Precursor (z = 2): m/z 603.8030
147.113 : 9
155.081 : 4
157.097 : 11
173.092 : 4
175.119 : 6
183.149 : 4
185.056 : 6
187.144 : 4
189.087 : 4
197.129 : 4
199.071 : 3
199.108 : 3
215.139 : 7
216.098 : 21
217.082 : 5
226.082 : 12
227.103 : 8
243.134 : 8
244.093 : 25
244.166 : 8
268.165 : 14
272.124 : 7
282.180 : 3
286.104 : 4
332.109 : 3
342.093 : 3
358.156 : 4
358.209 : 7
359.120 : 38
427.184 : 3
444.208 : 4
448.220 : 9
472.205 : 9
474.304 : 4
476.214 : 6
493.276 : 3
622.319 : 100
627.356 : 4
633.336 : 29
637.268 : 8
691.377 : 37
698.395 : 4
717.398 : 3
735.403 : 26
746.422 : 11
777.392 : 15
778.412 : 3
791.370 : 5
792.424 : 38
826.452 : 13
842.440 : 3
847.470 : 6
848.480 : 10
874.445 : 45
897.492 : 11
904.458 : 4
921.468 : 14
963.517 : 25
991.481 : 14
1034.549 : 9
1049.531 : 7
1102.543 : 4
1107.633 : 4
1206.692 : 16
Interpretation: NEDIIPTNYK (secure)
PTMs: none
Formula: C53H83N13O19
Share of listed intensity explained: 39%
Bond coverage: 5 of 9
What each peak is:
m/z 622.32: y5
m/z 359.12: b3
m/z 735.40: y6
m/z 244.09: b2
m/z 963.52: y8
m/z 216.10: a2
m/z 226.08: b2-H2O
m/z 848.48: y7
m/z 472.21: b4
m/z 147.11: y1
m/z 476.21: internal PTNY
m/z 444.21: a4
m/z 342.09: b3-NH3
m/z 717.40: y6-H2O

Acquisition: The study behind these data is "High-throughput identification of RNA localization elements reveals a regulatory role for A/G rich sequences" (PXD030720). Sampled organism(s): Mus musculus. Conditions of this sample: material: RNA pull-down eluate from differentiated neuronal cell lysate; extract: desthiobiotinylated RNA affinity purification. Enzyme used for proteolysis: trypsin. Spectra from Q Exactive HF. The software merged each recognised isotope cluster into one peak at charge 1.